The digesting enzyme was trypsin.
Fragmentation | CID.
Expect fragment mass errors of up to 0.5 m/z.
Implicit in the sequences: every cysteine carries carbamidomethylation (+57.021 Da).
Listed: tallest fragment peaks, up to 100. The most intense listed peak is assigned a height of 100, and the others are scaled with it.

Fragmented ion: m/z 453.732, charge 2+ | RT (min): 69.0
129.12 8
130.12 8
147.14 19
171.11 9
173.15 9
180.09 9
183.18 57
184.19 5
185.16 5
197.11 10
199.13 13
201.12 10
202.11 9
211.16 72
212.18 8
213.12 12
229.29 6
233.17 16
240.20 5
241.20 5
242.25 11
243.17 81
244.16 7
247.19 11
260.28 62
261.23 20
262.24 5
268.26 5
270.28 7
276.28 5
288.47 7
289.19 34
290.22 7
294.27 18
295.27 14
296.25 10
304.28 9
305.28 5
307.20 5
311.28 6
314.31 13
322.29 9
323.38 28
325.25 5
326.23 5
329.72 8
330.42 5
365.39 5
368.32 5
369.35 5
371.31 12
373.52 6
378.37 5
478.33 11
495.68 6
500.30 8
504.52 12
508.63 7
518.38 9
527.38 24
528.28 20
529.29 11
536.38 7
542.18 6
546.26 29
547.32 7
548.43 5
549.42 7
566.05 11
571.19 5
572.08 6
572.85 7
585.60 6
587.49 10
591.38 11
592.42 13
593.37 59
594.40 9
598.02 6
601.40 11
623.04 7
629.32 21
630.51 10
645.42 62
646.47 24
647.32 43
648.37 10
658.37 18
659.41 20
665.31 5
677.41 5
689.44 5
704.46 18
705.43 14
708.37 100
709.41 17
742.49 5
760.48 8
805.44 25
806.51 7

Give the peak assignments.
147.14 y1+
260.28 y2+
536.38 y4+
593.37 y5+
708.37 y6+
805.44 y7+
199.13 b2+
314.31 b3+
647.32 b6+
760.48 b7+
129.12 y1-H2O+
242.25 y2-H2O+
243.17 y2-NH3+
500.30 b5-H2O+
629.32 b6-H2O+
171.11 a2+
371.31 y3-H2O+ or b4+
518.38 b5+ or y4-H2O+
594.40 y5+ 13C
630.51 b6-H2O+ 13C
648.37 b6+ 13C
709.41 y6+ 13C
806.51 y7+ 13C

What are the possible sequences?
TPDGFEIK
Confidence: high

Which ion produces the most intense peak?
It is y6+ at m/z 708.37: the last 6 residues (DGFEIK), charge 1+.